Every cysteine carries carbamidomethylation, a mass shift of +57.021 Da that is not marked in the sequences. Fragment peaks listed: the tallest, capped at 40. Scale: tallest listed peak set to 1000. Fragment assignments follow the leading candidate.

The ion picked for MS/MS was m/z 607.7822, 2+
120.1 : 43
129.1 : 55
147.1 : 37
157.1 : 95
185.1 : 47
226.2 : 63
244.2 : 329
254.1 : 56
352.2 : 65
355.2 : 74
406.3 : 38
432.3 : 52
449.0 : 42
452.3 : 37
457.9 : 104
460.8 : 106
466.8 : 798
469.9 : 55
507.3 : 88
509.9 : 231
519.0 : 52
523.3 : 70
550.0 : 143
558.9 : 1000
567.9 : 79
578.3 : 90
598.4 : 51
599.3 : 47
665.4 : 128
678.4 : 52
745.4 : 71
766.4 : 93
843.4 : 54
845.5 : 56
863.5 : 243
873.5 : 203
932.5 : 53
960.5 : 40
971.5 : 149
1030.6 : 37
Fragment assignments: {"y1 +K": 147.1, "y2 +P": 244.2, "b7": 843.4, "b8 +Q": 971.5, "y2-H2O": 226.2, "y3-NH3": 355.2, "y9-H3PO4": 960.5, "b6-H3PO4": 598.4, "b6-H2O": 678.4, "b7-H3PO4": 745.4, "b8-H3PO4": 873.5, "p-H3PO4²⁺": 558.9, "immonium F": 120.1}
Rank 1: RAS[Phospho]DSVFQPK
Confidence in the match: good
Other contenders: RASDS[Phospho]VFQPK [speculative]
Mass error: +0.5 ppm
Matched intensity: 42%
Backbone bonds with an ion: 3 of 9
Protein: Protein prune homolog 2 (PRUNE2, Q8WUY3)
Order not shown by the fragments: R1-F7

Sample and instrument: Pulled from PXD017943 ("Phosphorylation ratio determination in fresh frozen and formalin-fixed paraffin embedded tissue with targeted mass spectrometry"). Origin (species): Homo sapiens. Sample details: material: fresh frozen brain tissue; clinical group: glioblastoma multiforme. The instrument was Orbitrap Fusion Lumos. Expect fragment mass errors of up to 0.5 m/z.